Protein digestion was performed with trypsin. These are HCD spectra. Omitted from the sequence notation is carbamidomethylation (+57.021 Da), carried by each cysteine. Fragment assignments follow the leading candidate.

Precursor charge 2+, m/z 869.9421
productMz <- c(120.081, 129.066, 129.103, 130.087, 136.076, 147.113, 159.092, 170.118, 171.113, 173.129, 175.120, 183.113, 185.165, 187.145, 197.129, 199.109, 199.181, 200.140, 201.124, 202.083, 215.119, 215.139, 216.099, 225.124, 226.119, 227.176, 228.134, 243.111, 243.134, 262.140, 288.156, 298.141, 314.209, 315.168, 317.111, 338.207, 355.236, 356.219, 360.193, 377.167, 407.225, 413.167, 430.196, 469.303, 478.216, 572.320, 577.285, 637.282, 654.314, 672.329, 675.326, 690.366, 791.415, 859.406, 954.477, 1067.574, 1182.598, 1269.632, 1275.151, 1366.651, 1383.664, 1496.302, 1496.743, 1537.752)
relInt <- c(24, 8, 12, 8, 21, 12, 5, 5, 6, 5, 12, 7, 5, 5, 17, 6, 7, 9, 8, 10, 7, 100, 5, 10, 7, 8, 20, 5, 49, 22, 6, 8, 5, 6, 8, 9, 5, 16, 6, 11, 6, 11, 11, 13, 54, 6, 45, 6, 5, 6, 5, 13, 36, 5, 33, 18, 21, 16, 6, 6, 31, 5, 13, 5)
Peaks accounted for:
  147.113 y1
  262.140 y2
  377.167 y3
  478.216 y4
  577.285 y5
  690.366 y6
  791.415 y7
  954.477 y8
  1067.574 y9
  1182.598 y10
  1269.632 y11
  1383.664 y12
  1496.743 y13
  243.134 b2
  356.219 b3
  672.329 b6
  129.103 y1-H2O
  130.087 y1-NH3
  1366.651 y12-NH3
  225.124 b2-H2O
  338.207 b3-H2O
  654.314 b6-H2O
  215.139 a2
  173.129 int. VT-CO
  183.113 int. VT-H2O
  199.181 int. IL-CO
  200.140 int. LN-CO
  201.124 int. VT
  202.083 int. NS
  227.176 int. IL
  228.134 int. LN
  314.209 int. TIV
  315.168 int. LNS
  317.111 int. NSD
  430.196 int. LNSD
  136.076 immonium Y
Ranking:
- EILNSDLYTIVTDDK, secure
Calculated monoisotopic mass: 1737.8673 Da
Matched intensity: 76%
Bond coverage: 13 of 14
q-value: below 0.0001
Residues whose order the peaks leave open: E1-I2